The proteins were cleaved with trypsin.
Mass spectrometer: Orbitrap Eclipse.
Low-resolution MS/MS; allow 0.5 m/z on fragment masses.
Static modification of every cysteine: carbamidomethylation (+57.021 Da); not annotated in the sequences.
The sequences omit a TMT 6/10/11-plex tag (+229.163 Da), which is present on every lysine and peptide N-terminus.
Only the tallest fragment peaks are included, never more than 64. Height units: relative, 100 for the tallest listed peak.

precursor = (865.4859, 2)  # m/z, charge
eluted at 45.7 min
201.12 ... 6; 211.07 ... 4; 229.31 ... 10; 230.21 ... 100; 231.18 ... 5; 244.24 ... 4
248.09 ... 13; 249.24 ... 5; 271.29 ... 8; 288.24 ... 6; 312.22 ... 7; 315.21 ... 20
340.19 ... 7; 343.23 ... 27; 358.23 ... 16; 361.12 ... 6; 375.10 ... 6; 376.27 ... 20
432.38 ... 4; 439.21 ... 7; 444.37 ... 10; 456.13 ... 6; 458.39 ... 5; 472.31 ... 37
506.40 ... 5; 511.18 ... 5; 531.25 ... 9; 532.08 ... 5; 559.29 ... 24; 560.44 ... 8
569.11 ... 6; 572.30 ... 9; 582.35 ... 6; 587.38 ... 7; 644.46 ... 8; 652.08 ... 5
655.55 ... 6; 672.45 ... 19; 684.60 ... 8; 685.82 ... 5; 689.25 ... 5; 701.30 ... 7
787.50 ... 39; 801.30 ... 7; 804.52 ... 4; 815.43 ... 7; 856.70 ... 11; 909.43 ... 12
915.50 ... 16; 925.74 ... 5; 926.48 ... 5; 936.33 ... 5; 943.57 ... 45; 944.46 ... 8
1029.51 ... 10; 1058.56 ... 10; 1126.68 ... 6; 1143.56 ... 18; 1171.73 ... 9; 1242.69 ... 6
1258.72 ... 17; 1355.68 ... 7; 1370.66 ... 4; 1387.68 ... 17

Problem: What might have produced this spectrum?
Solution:
1. LESLDQNNVLSIR [0.99]

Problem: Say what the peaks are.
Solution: 288.24 -> y2 | 315.21 -> a1 | 343.23 -> b1 | 358.23 -> y3-NH3 | 375.10 -> y3 | 444.37 -> a2 | 472.31 -> b2 | 531.25 -> a3 | 559.29 -> b3 | 560.44 -> b3 M+1 | 587.38 -> y5 | 644.46 -> a4 | 672.45 -> b4 | 701.30 -> y6 | 787.50 -> b5 | 815.43 -> y7 | 856.70 -> precursor-H2O(2+) | 915.50 -> b6 | 926.48 -> y8-NH3 | 943.57 -> y8 | 944.46 -> y8 M+1 | 1029.51 -> b7 | 1058.56 -> y9 | 1126.68 -> b8-NH3 | 1143.56 -> b8 | 1171.73 -> y10 | 1242.69 -> b9 | 1258.72 -> y11 | 1355.68 -> b10 | 1370.66 -> y12-NH3 | 1387.68 -> y12

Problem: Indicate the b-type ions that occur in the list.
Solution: b1, b2, b3, b4, b5, b6, b7, b8, b9 and b10.

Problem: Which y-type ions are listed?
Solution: y2, y3, y5, y6, y7, y8, y9, y10, y11 and y12.